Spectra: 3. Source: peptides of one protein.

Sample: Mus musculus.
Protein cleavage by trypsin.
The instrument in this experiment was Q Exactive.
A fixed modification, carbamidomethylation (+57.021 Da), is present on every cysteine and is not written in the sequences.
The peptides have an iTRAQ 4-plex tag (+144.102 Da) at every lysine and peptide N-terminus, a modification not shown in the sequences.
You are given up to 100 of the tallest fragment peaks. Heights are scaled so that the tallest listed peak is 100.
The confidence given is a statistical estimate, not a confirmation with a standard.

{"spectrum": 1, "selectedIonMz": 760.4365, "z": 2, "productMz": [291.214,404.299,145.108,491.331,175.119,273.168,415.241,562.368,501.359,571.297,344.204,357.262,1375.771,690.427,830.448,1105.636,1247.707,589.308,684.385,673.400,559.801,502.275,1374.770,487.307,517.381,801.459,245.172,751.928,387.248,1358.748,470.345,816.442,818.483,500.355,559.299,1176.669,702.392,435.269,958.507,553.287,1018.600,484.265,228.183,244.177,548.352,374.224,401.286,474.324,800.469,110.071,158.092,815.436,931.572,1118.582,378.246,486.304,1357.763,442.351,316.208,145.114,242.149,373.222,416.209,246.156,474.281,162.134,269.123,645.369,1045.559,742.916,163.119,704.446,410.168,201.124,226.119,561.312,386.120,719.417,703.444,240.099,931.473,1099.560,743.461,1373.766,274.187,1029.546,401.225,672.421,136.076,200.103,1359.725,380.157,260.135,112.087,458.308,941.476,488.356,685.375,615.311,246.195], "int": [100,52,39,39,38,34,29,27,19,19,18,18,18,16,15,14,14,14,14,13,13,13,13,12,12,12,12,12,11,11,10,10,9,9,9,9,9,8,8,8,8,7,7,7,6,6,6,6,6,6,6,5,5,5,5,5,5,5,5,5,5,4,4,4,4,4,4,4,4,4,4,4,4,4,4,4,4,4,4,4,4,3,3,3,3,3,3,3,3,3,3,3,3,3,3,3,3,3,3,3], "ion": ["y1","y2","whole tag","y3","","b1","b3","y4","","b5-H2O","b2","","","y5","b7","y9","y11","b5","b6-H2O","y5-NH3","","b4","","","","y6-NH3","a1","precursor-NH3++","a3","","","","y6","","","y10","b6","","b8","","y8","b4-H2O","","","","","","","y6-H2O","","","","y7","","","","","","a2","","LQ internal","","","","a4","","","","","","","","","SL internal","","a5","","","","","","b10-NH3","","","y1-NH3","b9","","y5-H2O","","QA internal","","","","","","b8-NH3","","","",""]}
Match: QAASSLQQASLK 99%

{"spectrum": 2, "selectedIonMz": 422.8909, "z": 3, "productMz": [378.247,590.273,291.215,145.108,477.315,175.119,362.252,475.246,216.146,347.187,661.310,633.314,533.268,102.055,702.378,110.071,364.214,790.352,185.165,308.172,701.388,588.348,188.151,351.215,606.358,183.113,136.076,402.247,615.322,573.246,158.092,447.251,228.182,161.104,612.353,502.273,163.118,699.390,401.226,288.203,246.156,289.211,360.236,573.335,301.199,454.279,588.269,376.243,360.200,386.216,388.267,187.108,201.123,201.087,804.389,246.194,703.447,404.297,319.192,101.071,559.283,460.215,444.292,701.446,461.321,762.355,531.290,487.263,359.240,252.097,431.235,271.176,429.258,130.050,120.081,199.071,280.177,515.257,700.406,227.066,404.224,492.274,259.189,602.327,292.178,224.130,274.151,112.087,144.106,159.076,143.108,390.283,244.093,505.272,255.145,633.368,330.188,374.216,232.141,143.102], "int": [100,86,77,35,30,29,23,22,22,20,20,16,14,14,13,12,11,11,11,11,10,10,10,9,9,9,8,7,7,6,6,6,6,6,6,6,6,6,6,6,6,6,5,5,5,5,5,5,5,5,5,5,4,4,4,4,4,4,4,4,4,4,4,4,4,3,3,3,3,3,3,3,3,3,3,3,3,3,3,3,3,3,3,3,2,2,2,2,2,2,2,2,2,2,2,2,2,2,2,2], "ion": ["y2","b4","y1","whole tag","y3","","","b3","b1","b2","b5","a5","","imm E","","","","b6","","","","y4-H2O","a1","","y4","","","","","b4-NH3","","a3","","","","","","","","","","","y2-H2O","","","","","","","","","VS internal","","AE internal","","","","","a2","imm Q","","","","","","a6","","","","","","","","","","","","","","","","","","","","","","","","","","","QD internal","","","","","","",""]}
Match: AMQDAEVSK 99%

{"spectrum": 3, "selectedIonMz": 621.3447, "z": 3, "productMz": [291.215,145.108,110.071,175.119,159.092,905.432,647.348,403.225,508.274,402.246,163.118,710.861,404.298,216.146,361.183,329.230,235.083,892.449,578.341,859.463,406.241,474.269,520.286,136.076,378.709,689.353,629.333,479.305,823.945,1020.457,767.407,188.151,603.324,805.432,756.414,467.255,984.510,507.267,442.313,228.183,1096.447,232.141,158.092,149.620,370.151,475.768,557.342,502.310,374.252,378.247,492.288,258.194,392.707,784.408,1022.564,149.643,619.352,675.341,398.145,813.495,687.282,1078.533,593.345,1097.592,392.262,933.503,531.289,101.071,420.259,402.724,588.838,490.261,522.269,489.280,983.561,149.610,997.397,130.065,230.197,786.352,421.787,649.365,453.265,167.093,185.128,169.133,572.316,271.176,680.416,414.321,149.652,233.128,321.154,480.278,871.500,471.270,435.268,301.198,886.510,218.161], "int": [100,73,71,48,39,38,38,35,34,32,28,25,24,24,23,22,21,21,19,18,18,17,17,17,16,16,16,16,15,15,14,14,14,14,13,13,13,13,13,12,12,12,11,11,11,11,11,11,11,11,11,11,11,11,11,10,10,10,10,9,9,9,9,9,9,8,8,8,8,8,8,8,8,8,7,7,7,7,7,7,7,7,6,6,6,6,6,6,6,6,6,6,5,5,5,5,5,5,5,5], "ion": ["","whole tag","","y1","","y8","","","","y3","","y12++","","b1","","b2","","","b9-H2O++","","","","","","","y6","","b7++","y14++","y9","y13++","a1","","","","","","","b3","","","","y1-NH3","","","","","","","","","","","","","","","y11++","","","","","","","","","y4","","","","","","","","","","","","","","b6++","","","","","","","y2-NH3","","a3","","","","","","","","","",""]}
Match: ALLAGKDSETGENIR 99%

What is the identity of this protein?
Stress-70 protein, mitochondrial (Hspa9, P38647).

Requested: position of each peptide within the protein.
AMQDAEVSK (369-377), ALLAGKDSETGENIR (620-634), QAASSLQQASLK (635-646).

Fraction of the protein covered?
36 of 679 residues covered (5%).